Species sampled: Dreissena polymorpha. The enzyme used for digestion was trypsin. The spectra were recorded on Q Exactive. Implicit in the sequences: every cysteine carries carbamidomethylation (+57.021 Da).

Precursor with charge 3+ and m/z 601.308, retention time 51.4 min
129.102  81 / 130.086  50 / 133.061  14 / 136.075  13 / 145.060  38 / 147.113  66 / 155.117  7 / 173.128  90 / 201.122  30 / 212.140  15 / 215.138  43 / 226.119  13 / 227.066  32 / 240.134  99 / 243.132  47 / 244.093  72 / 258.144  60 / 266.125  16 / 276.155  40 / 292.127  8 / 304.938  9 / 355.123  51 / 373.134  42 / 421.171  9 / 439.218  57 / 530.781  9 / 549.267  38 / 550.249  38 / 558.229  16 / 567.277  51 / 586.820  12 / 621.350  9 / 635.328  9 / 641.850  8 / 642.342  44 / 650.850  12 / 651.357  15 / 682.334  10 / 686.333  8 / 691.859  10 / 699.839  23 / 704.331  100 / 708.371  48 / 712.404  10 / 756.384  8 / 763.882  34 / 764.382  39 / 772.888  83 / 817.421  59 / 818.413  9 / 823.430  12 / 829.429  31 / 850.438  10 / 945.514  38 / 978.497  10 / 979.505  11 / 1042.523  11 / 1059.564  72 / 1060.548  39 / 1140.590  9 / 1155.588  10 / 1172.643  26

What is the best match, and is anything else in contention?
{"GSLEDQLNKLHQYEK": "almost certain"}

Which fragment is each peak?
y1-H2O = 129.102 | y1-NH3 = 130.086 | Imm-Y = 136.075 | b2 = 145.060 | y1 = 147.113 | internal SL-CO = 173.128 | internal SL = 201.122 | internal LE-CO = 215.138 | b3-H2O = 240.134 | internal LE = 243.132 | internal DQ = 244.093 | b3 = 258.144 | internal HQ = 266.125 | y2 = 276.155 | internal QY = 292.127 | internal EDQ-H2O = 355.123 | internal EDQ = 373.134 | internal QYE = 421.171 | y3 = 439.218 | y4-H2O = 549.267 | y4-NH3 = 550.249 | internal HQYE = 558.229 | y4 = 567.277 | y9++ = 586.820 | y10-H2O++ = 641.850 | y10-NH3++ = 642.342 | y10++ = 650.850 | y10++ 13C = 651.357 | y5 = 704.331 | y11++ = 708.371 | b13++ = 763.882 | b13++ 13C = 764.382 | y12++ = 772.888 | y6 = 817.421 | y13++ = 829.429 | y7 = 945.514 | y8-NH3 = 1042.523 | y8 = 1059.564 | y9 = 1172.643